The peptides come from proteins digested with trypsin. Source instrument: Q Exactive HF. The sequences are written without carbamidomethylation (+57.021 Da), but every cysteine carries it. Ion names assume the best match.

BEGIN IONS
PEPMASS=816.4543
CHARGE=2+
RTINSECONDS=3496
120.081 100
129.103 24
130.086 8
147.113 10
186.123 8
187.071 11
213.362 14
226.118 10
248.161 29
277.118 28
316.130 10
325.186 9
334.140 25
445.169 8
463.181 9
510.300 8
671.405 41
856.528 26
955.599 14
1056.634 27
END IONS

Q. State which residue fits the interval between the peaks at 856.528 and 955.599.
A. Subtraction gives 99.071, which matches the residue mass of valine (V) (99.068).

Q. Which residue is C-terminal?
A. K = lysine.

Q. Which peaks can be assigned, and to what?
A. 147.113 y1 | 248.161 y2 | 671.405 y6 | 856.528 y8 | 955.599 y9 | 1056.634 y10 | 187.071 b2 | 334.140 b3 | 463.181 b4 | 129.103 y1-H2O | 130.086 y1-NH3 | 316.130 b3-H2O | 445.169 b4-H2O | 186.123 int GK | 226.118 int PQ | 277.118 int FE | 325.186 int PQV | 120.081 immonium F

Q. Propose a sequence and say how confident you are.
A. EGFELTVGKPQVVTK (confident)

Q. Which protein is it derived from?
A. Large ribosomal subunit assembly factor BipA (bipA, A0A147F9Z9, Microbacterium testaceum), residues 402 to 416 (shared; other genes: 2).

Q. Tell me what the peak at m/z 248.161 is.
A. m/z 248.161: y2, the last 2 residues (TK), charge 1+.

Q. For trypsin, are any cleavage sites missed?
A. No, none.

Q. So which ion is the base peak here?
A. m/z 120.081 is identified as immonium F, representing the immonium ion of phenylalanine.